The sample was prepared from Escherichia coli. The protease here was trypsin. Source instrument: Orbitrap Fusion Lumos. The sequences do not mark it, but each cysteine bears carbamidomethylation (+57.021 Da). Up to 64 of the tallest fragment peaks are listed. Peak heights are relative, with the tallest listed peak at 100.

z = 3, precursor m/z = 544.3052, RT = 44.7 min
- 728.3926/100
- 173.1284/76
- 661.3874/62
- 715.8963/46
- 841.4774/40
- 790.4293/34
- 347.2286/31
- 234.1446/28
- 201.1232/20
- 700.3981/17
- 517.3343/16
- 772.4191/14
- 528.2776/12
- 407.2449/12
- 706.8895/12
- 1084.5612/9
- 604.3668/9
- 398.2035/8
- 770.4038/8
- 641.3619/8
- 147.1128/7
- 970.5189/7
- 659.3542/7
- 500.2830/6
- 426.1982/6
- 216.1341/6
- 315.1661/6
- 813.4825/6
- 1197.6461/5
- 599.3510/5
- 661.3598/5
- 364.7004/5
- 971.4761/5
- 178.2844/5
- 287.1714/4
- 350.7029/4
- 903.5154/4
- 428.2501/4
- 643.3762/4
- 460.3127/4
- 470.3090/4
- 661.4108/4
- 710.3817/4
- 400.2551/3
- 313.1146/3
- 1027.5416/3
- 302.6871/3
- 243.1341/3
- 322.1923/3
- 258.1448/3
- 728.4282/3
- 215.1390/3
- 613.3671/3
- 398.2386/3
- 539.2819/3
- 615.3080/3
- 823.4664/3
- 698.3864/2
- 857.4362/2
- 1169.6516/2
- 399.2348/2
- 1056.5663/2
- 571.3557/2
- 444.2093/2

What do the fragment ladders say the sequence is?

The precursor appears at m/z 544.3052 with charge 3+; its neutral mass is 1629.894 Da.

y ladder (C-terminus first), start = water + proton (19.018):
y1 147.1128: +128.0950 = K
y2 234.1446: +87.0318 = S
y3 347.2286: +113.0840 = L/I
y4 460.3127: +113.0841 = L/I
y5 517.3343: +57.0216 = G
y6 604.3668: +87.0325 = S
y7 661.3874: +57.0206 = G
y8 790.4293: +129.0419 = E
y9 903.5154: +113.0861 = L/I
Last y ion to MH+: 727.39 = an unread stretch

We read the b series from the N-terminus, starting from a proton (1.007):
b2 201.1232: +200.1159 = a gap that may be L/I + S, or T + V (this step gives no order)
b4 470.3090: +269.1858 = a gap that may be L/I + R (this step gives no order)
b5 599.3510: +129.0420 = E
b6 728.3926: +129.0416 = E
b7 841.4774: +113.0848 = L/I
b8 970.5189: +129.0415 = E
b9 1027.5416: +57.0227 = G

Reading, N- to C-terminus: (200.1159 Da)(269.1858 Da)EELEGSGLLSK (unresolved stretches are given as masses). L stands for leucine or isoleucine, which have the same mass.

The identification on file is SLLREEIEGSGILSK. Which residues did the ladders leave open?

The gap of 200.1159 is SL, calculated 200.116.
The gap of 269.1858 is LR, calculated 269.185.
The peptide's calculated mass is 1629.894 Da.

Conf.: 0.99
Assignments: 147.1128: y(1); 234.1446: y(2); 347.2286: y(3); 460.3127: y(4); 517.3343: y(5); 604.3668: y(6); 302.6871: y(6)^2+; 661.3874: y(7); 790.4293: y(8); 903.5154: y(9); 659.3542: y(12)^2+; 715.8963: y(13)^2+; 201.1232: b(2); 470.3090: b(4); 599.3510: b(5); 728.3926: b(6); 364.7004: b(6)^2+; 841.4774: b(7); 970.5189: b(8); 1027.5416: b(9); 216.1341: y(2)-H2O; 643.3762: y(7)-H2O; 322.1923: y(7)-H2O^2+; 772.4191: y(8)-H2O; 706.8895: y(13)-H2O^2+; 710.3817: b(6)-H2O; 823.4664: b(7)-H2O; 173.1284: a(2); 571.3557: a(5); 700.3981: a(6); 813.4825: a(7); 215.1390: internal EI-CO; 243.1341: internal EI; 258.1448: internal SGI; 315.1661: internal GSGI; 399.2348: internal LRE; 528.2776: internal LREE